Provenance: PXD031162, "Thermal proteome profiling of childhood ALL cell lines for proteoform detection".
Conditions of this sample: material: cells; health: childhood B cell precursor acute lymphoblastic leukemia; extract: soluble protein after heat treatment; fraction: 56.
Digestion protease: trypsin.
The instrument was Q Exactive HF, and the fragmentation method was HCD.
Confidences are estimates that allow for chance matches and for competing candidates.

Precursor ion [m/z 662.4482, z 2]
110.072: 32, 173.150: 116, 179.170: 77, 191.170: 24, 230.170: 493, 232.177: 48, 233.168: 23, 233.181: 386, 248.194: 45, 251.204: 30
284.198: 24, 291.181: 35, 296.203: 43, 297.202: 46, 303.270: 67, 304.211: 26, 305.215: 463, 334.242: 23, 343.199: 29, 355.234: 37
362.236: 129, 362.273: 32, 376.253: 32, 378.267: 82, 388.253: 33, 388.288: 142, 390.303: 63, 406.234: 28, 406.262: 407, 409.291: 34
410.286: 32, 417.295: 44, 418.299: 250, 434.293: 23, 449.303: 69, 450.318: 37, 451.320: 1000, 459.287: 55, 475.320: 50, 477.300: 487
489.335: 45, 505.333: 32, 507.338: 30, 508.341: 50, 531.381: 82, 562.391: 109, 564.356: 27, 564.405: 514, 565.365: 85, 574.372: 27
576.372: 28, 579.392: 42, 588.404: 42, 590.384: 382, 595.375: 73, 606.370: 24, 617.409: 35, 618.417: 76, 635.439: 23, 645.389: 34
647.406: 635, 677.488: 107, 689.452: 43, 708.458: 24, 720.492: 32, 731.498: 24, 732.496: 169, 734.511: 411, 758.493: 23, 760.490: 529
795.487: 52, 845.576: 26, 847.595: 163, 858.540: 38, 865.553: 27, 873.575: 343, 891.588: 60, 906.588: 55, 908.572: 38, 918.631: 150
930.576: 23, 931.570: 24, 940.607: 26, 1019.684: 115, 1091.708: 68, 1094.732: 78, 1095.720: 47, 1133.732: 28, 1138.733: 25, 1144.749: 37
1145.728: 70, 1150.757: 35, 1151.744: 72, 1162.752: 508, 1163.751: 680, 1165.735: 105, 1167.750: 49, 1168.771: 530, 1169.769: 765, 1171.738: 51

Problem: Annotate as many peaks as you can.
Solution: 451.320 y(1), 564.405 y(2), 677.488 y(3), 734.511 y(4), 847.595 y(5), 918.631 y(6), 406.262 b(1), 477.300 b(2), 590.384 b(3), 647.406 b(4), 760.490 b(5), 873.575 b(6), 434.293 y(1)-NH3, 459.287 b(2)-H2O, 378.267 a(1), 449.303 a(2), 562.391 a(3), 732.496 a(5), 845.576 a(6), 284.198 int. LGI, 355.234 int. ALGI, 305.215 tag ion

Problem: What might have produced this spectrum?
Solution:
* (+304.21)-TALGILK(+304.21) (high, 99%)

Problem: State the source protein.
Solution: TBC1 domain family member 14 (TBC1D14, Q9P2M4), residues 618 to 624.

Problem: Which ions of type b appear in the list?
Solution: b1, b2, b3, b4, b5 and b6.